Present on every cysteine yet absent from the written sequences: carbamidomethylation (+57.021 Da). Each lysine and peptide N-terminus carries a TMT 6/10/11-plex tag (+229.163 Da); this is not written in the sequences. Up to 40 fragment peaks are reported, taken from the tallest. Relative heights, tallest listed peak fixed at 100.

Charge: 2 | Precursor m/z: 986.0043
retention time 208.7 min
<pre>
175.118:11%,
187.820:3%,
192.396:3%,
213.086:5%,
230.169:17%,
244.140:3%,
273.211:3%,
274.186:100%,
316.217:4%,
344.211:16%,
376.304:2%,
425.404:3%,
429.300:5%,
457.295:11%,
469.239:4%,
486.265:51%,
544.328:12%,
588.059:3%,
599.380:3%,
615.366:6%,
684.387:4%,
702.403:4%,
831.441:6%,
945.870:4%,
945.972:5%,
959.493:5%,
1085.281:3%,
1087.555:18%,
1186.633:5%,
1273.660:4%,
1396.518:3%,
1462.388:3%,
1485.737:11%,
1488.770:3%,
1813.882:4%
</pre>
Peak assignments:
* 175.118 = y1
* 213.086 = PD internal
* 230.169 = cleaved tag
* 274.186 = y2
* 316.217 = a1
* 344.211 = b1
* 429.300 = a2
* 457.295 = b2
* 469.239 = y4-NH3
* 486.265 = y4
* 544.328 = b3
* 615.366 = b4
* 684.387 = b5-H2O
* 702.403 = b5
* 831.441 = b6
* 959.493 = b7
* 1087.555 = b8
* 1186.633 = b9
* 1273.660 = b10
* 1485.737 = b12
What it could be:
#1 NLSASEQQVSPDPDVR, near certain
Calculated mass: 1969.9908 Da
Mass error: +1.7 ppm
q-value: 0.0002
From protein: protein-serine/threonine phosphatase (CHLRE_16g672397v5, A0A2K3CTY6)
Residues: 244-259
Organism: Chlamydomonas reinhardtii
Precursor neutral mass: 1969.994 Da
Order not shown by the fragments: P11-D12, P13-D14

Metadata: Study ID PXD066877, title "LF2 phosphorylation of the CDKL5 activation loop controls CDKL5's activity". The sample comes from Chlamydomonas reinhardtii. The study asks how the kinase CDKL5 (LF5) is activated by LF2 and how its loss changes cilia in Chlamydomonas. Purified flagella from wild type and lf5 mutant cells, along with CDKL5 mutant and rescued strains, were compared by TMT-labelled proteomics and phosphoproteomics. Each run holds a TMT mix of several strains. The sample: method: TMT 6-plex, Q Exactive Plus. Digestion protease: trypsin. Ion dissociation was performed by HCD.